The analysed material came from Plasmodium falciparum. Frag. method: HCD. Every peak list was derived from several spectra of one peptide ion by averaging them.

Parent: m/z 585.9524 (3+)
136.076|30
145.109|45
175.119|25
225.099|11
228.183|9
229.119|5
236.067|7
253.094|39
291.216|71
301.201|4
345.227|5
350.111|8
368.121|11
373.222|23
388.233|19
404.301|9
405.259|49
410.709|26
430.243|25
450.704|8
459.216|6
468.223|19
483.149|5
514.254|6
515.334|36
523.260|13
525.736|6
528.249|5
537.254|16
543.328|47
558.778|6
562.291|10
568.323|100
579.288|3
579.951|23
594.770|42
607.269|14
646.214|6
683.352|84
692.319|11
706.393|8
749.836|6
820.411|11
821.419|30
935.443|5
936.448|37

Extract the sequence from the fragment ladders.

Precursor record: m/z 585.9524 | charge 3+ | neutral mass 1754.835 Da.

y-ion ladder, read starting at the C-terminus, from H2O plus a proton (19.018):
y1 291.216: +272.198 = K(+144.10)
y2 405.259: +114.043 = N
y3 568.323: +163.064 = Y
y4 683.352: +115.029 = D
y5 820.411: +137.059 = H
y6 935.443: +115.032 = D
Remainder from the last y ion to MH+: 820.40 = residues not identified by this step

b series, reading in from the N-terminus, initial value a proton (1.007):
b2 373.222: +372.215 = maybe D + L/I, or E + V, or M + P, after taking off the terminal +144.10; order not shown
b3 430.243: +57.021 = G
b4 543.328: +113.085 = L/I
b5 706.393: +163.065 = Y
b6 821.419: +115.026 = D
b7 936.448: +115.029 = D

Reading, N- to C-terminus: [372.215 Da]GLYDDHDYNK(itraq4) (unresolved stretches are given as masses). L = Leu or Ile.

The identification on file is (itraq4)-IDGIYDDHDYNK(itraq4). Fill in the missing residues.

372.215 = (itraq4)-ID (calculated 372.213)
The whole peptide comes to 1754.836 Da, against 1754.835 measured.

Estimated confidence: 99%
Explained peaks: 568.323 (y3), 683.352 (y4), 291.216 (y1), 405.259 (y2), 543.328 (b4), 145.109 (cleaved tag), 594.770 (b9^2), 253.094 (int. DH), 936.448 (b7), 515.334 (a4), 136.076 (imm Y), 821.419 (b6), 410.709 (y5^2), 430.243 (b3), 373.222 (b2), 579.951 (p-H2O^3), 388.233 (y2-NH3), 468.223 (y6^2), 537.254 (b8^2), 607.269 (y8^2), 368.121 (int. DDH), 225.099 (int. DH-CO), 820.411 (y5), 692.319 (y10^2), 706.393 (b5), 459.216 (y6-H2O^2), 525.736 (y7^2), 749.836 (y11^2), 345.227 (a2), 528.249 (b8-H2O^2), 483.149 (int. DDHD), 935.443 (y6)